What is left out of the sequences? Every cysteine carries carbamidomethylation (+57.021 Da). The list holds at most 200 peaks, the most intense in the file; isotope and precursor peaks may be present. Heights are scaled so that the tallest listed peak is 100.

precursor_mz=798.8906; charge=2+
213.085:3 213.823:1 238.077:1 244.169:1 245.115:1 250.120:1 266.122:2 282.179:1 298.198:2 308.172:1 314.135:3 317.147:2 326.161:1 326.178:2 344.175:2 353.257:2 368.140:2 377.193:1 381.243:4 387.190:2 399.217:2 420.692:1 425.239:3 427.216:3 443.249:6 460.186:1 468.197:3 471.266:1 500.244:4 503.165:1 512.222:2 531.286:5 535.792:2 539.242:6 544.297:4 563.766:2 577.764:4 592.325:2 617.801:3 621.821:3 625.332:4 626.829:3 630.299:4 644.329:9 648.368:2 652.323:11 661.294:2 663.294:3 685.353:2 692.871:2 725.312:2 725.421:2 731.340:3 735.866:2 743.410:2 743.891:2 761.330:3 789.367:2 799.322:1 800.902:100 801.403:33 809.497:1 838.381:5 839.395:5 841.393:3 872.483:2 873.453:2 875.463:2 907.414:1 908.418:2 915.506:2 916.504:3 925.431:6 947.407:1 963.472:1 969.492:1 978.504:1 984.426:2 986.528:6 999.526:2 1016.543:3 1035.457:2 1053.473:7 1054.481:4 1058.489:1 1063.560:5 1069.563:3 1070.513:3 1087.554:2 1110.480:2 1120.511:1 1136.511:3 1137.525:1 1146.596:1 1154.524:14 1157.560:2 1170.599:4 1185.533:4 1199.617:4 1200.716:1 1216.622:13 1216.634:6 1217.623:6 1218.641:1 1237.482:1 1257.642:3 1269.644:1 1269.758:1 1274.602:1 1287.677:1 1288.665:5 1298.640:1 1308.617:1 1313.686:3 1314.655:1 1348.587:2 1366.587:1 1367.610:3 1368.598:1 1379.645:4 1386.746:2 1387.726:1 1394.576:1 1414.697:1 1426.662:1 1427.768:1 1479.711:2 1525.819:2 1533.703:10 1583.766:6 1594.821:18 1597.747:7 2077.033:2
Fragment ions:
443.25	y4
544.30	y5
1426.66	y13
308.17	b3
468.20	b4
539.24	b5
652.32	b6
838.38	b8
925.43	b9
1053.47	b10
1154.52	b11
577.76	b11^2+
1366.59	b13
1479.71	b14
425.24	y4-H2O
907.41	b9-H2O
1035.46	b10-H2O
1136.51	b11-H2O
1348.59	b13-H2O
731.34	b14-H2O^2+
1054.48	b10 M+1
Match: GIHCAIDASQTPDIV
Certainty: confident
PTMs: only the fixed ones | Chemical formula: C67H109N19O24S | Monoisotopic mass: 1595.7614 Da | Protein: Adenylate kinase 2, mitochondrial (Ak2, Q9WTP6) | Protein positions: 205-219 | Protein's organism: Mus musculus | Observed mass: 1595.767 Da | Peptide ends: one end was not made by the enzyme | Order not shown by the fragments: G1-I2, D7-A8, P12-D13

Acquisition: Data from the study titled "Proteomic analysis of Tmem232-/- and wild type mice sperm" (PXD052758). Species of origin: Mus musculus. Sample conditions: material: sperm from caudal epididymis; time: 8 weeks old; multiplexed genotypes: Tmem232 knockout and wild type. The protease here was trypsin. Run on timsTOF Pro. The peak lists were processed by MaxQuant, which moves fragments of known charge to their 1+ m/z.